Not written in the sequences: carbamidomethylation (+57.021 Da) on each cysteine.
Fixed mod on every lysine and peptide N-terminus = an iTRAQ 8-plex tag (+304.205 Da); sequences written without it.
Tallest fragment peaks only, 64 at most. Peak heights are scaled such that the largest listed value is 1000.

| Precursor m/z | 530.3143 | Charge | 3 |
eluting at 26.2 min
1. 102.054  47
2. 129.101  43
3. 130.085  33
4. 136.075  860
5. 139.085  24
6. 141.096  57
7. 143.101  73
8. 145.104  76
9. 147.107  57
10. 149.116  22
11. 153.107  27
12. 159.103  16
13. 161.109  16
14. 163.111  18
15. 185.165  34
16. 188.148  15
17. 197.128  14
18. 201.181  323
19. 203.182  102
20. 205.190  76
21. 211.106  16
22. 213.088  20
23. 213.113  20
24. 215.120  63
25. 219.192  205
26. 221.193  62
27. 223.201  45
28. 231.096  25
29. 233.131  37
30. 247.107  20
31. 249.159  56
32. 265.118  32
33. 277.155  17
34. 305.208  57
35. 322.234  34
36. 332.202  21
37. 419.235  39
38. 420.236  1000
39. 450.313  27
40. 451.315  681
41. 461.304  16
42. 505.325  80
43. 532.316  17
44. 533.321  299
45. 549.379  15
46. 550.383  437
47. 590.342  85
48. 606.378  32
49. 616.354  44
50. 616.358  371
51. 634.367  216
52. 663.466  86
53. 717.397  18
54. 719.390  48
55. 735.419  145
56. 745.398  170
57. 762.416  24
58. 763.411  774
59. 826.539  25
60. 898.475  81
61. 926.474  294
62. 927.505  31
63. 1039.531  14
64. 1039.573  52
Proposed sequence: DLTEYLVK - near certain, 99%
PTMs: only the fixed ones
Chemical formula: C59[13C]14H121N15[15N]2O21
Monoisotopic mass: 1587.9333 Da
Error: -7.7 ppm
Share of listed intensity explained: 74%
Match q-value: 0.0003
Labelled peaks: 102.054 -> imm(E), 136.075 -> imm(Y), 213.088 -> internal-TE-H2O, 231.096 -> internal-TE, 249.159 -> internal-YL-CO, 277.155 -> internal-YL, 305.208 -> whole tag, 420.236 -> b1+, 451.315 -> y1+, 505.325 -> a2+, 533.321 -> b2+, 550.383 -> y2+, 606.378 -> a3+, 616.358 -> b3-H2O+, 634.367 -> b3+, 663.466 -> y3+, 735.419 -> a4+, 745.398 -> b4-H2O+, 763.411 -> b4+, 826.539 -> y4+, 898.475 -> a5+, 926.474 -> b5+

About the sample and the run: Material from Arachis hypogaea was analysed. Recorded for this sample: run type: fraction series; material: shell; extract: high-pH reversed-phase peptide fraction; itraq channels: mixed treatment conditions. Protease used: trypsin. Acquired on TripleTOF 5600.